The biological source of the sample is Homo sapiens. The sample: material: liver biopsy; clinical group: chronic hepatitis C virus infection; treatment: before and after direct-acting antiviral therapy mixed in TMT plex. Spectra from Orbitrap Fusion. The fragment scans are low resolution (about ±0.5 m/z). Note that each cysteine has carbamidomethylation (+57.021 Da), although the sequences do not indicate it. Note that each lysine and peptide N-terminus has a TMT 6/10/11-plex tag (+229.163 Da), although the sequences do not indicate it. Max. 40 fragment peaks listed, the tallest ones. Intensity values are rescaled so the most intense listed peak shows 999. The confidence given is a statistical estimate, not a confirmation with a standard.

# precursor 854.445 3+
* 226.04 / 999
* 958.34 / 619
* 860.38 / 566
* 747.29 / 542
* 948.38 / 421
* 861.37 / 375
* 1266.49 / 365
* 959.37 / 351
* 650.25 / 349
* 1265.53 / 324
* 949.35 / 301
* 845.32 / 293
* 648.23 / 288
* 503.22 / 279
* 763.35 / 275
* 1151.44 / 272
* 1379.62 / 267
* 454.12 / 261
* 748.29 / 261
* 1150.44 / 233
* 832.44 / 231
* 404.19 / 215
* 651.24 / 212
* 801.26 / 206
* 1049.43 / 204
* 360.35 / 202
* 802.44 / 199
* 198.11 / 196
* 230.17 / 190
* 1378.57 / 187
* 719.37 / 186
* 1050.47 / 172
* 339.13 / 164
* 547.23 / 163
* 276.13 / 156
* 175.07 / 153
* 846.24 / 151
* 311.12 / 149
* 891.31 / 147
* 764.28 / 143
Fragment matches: y1 +R 175.07, y2 +T 276.13, y3 +Q 404.19, y4 +V 503.22, y5 +F 650.25, y6 +L 763.35, y7 +Q 891.31, y8 +G 948.38, y9 +T 1049.43, y10 +T 1150.44, y11 +D 1265.53, y12 +I 1378.57, b5 845.32, b6 +L 958.34, b3-H3PO4 547.23, b4-H3PO4 648.23, b5-H3PO4 747.29, b6-H3PO4 860.38, b5-H3PO4 isotope 748.29, y6 isotope 764.28, b5 isotope 846.24, b6-H3PO4 isotope 861.37, y8 isotope 949.35, b6 isotope 959.37, y9 isotope 1050.47
Best candidate: TFS(ph)TVLPQIDTTGQLFVQTR, probability 65% / T(ph)FSTVLPQIDTTGQLFVQTR, probability 20% / TFST(ph)VLPQIDTTGQLFVQTR, probability 15%
From protein: Acyl-CoA dehydrogenase family member 11 (ACAD11, Q709F0); Protein positions: 358-377; Species: Homo sapiens; Neutral mass: 2560.313 Da